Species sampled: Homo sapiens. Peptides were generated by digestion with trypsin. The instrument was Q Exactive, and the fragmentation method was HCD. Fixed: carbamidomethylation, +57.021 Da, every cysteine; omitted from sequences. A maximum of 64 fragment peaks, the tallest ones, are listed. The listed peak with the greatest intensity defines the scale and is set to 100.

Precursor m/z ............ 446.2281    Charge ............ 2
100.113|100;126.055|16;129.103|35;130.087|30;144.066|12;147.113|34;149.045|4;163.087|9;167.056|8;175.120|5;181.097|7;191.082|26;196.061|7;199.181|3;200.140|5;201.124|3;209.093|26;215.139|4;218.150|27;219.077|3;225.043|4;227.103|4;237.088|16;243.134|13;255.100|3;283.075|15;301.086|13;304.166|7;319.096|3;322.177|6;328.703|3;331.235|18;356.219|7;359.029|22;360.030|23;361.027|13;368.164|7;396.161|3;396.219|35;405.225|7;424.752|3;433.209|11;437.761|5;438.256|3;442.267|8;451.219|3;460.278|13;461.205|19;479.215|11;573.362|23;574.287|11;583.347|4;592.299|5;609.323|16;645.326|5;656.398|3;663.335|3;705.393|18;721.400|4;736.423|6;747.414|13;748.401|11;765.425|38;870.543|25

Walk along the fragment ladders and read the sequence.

Neutral mass 890.442 Da (precursor m/z 446.2281, 2+).

y series, read from the C-terminus, starting from water plus a proton (19.018):
y1 147.113: +128.095 = K
y2 218.150: +71.037 = A
y3 331.235: +113.085 = L/I
y4 460.278: +129.043 = E
y5 573.362: +113.084 = L/I
From the end of the y ladder to the whole peptide (MH+): 318.09 = a gap, left open

From these steps alone: [gap 318.09]LELAK. Leu and Ile weigh the same, so both are written L.

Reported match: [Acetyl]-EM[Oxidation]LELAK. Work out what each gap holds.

- [Acetyl]-EM[Oxidation]: calculated 318.089, observed 318.09
Whole peptide: calculated 890.442 Da, measured 890.442.

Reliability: fairly high
Peak assignments: y1 at 147.113 | y2 at 218.150 | y3 at 331.235 | y4 at 460.278 | y5 at 573.362 | b2 at 319.096 | y1-H2O at 129.103 | y1-NH3 at 130.087 | y2-H2O at 200.140 | y2-NH3 at 201.124 | y4-H2O at 442.267 | y6-CH4SO at 656.398 | b2-CH4SO at 255.100 | b2-H2O at 301.086 | a1 at 144.066 | LEL internal at 356.219